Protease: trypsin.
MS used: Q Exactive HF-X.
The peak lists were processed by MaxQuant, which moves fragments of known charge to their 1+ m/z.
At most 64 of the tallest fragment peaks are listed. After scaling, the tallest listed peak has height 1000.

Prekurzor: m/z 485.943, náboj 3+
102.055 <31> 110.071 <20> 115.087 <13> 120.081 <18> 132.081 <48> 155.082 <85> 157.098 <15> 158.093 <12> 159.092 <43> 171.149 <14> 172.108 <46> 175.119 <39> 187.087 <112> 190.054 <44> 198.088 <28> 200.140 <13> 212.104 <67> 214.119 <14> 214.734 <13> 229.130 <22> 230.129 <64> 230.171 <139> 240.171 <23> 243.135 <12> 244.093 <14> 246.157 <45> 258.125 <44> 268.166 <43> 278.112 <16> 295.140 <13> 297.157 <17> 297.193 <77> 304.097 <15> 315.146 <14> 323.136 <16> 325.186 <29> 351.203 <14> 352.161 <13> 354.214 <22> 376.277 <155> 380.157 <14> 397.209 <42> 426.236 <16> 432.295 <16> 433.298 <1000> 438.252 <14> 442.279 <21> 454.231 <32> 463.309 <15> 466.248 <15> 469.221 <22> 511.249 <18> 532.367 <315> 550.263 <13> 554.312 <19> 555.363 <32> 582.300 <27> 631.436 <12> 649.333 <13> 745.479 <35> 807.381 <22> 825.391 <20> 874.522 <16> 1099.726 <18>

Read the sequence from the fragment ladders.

Precursor at m/z 485.943 and 3+, hence neutral mass 1454.807 Da.

y-ion series, C-terminus onward, starting at 19.018 (water plus a proton):
y1 376.277: +357.259 = K(+229.16)
y2 433.298: +57.021 = G
y3 532.367: +99.069 = V
y4 631.436: +99.069 = V
y(n) 745.479: +114.043 = possibly N, or G + G
y(n) 874.522: +129.043 = E
From the end of the y ladder to the whole peptide (MH+): 581.29 = a gap of unknown composition

The b ions, taken from the N-terminus, build up from a proton (1.007):
b2 258.125: +257.118 = maybe A + W, or E + Q; order not shown
b3 315.146: +57.021 = G
b5 469.221: +154.075 = maybe G + P; order not shown
b6 582.300: +113.079 = L/I
b(n) 825.391: +243.091 = maybe D + Q, or E + N, or G + W; order not shown

Together the steps give <gap 257.118>G<gap 154.075>LE<gap 114.043>VVGK(+229.16), with each open stretch written as its mass. L = Leu or Ile.

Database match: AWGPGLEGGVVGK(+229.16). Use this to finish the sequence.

257.118 = AW (calculated 257.116)
154.075 = PG (calculated 154.074)
114.043 = GG (calculated 114.043)
Its calculated mass is 1454.808 Da, and the precursor gives 1454.807.

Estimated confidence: 0.99
What each peak is:
102.055,immonium E
155.082,int GP
157.098,int GV
159.092,immonium W
212.104,int GPG
214.119,int GGV
230.129,a2
230.171,intact tag
243.135,int LE
244.093,int EGG
258.125,b2
268.166,int PGL
315.146,b3
325.186,int GPGL
376.277,y1
397.209,int PGLE
433.298,y2
454.231,int PGLEG
469.221,b5
511.249,int PGLEGG
532.367,y3
554.312,a6
582.300,b6
631.436,y4
745.479,y6
807.381,b9-H2O
825.391,b9
874.522,y7